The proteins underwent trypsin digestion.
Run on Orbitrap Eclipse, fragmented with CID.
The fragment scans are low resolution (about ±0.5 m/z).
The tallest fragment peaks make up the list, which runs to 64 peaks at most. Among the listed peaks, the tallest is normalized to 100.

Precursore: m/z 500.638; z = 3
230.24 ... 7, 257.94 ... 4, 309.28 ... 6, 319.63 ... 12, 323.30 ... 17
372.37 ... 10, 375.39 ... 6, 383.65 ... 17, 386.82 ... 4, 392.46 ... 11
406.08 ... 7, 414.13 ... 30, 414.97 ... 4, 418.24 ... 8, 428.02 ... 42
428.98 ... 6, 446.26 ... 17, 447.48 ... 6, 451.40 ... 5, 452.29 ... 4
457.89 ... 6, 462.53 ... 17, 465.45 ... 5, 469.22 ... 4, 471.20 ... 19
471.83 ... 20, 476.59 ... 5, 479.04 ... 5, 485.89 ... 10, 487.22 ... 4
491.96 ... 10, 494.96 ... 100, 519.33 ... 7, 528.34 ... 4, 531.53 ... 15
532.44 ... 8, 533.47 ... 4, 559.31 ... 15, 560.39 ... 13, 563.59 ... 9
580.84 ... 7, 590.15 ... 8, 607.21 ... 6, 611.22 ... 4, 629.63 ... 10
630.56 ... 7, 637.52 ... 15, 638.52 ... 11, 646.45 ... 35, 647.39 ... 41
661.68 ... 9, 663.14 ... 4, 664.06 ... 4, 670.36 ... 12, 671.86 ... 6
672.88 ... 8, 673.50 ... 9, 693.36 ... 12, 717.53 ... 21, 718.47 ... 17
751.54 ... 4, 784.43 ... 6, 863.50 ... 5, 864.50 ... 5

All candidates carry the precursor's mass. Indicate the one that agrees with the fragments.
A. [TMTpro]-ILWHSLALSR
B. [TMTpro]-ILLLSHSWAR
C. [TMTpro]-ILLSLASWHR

A. Looking at matched b and y ions, we get 13 for A, 6 for B and 4 for C.

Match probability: 0.99
Identified fragments:
- y3, 375.39
- y7²⁺, 392.46
- b1, 418.24
- b4²⁺, 428.02
- y4, 446.26
- b5-H2O²⁺, 462.53
- b5²⁺, 471.20
- prec-H2O³⁺, 494.96
- b2, 531.53
- y5, 559.31
- b7²⁺, 563.59
- y6, 646.45
- b3, 717.53